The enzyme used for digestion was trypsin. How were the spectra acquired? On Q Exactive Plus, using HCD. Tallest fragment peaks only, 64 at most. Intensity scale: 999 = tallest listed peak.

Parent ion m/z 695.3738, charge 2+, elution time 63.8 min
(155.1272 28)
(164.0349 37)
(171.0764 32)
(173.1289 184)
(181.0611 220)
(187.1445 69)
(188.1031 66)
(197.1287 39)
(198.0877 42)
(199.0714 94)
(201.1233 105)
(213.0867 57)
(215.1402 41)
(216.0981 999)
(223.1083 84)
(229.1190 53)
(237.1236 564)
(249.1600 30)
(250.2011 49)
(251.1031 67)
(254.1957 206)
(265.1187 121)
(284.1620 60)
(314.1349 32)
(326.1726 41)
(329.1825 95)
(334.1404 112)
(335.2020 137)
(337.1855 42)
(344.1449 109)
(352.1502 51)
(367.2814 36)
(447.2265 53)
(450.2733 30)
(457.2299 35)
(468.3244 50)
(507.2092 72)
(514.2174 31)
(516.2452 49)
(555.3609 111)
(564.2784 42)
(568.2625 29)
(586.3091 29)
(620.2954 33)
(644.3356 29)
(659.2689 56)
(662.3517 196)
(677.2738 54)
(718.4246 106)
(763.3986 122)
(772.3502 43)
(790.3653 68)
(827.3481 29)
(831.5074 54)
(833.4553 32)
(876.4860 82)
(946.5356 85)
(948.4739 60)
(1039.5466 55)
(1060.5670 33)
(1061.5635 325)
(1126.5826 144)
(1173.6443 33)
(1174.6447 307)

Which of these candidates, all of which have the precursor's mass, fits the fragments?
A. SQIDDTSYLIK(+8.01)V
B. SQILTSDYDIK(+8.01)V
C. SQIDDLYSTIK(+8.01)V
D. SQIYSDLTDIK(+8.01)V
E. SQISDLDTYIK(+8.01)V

C fits best. The counts of b and y ions that match are 8 for A, 7 for B, 11 for C, 6 for D and 7 for E.

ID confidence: 99%
Peaks accounted for: 187.1445 is int. TI-CO, 188.1031 is a2, 197.1287 is int. TI-H2O, 198.0877 is b2-H2O, 199.0714 is b2-NH3, 201.1233 is int. ID-CO, 215.1402 is int. TI, 216.0981 is b2, 223.1083 is int. YS-CO, 229.1190 is int. ID, 250.2011 is int. IK(+8.01), 251.1031 is int. YS, 254.1957 is y2, 329.1825 is b3, 334.1404 is int. YST-H2O, 344.1449 is int. IDD, 352.1502 is int. YST, 367.2814 is y3, 457.2299 is int. IDDL, 468.3244 is y4, 507.2092 is int. DDLY, 555.3609 is y5, 718.4246 is y6, 831.5074 is y7, 946.5356 is y8, 1061.5635 is y9, 1174.6447 is y10